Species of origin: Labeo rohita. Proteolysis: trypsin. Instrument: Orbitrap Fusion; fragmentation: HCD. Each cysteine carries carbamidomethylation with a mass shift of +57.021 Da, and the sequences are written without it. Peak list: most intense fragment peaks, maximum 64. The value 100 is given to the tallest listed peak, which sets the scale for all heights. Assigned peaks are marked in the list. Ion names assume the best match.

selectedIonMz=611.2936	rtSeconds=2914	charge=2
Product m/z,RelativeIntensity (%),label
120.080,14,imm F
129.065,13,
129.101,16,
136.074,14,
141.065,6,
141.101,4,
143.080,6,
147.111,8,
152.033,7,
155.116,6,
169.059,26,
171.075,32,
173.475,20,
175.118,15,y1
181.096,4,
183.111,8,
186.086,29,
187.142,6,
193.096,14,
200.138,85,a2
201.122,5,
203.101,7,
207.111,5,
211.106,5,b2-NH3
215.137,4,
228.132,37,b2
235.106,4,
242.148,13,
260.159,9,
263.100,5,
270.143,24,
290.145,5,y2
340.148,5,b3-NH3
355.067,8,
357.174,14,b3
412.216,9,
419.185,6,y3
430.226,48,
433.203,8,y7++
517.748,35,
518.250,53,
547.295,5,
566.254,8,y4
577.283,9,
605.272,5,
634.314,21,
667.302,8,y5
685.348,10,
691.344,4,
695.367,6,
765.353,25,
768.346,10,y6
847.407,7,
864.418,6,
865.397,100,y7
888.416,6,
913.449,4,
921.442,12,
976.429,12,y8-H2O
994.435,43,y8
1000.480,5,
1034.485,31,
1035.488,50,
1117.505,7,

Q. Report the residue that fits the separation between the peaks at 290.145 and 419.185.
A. The interval measures 129.040 and matches glutamate (E), residue mass 129.043.

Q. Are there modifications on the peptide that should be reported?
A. None to report.

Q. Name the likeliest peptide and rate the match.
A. {"NIEPTTFEDR": "99%"}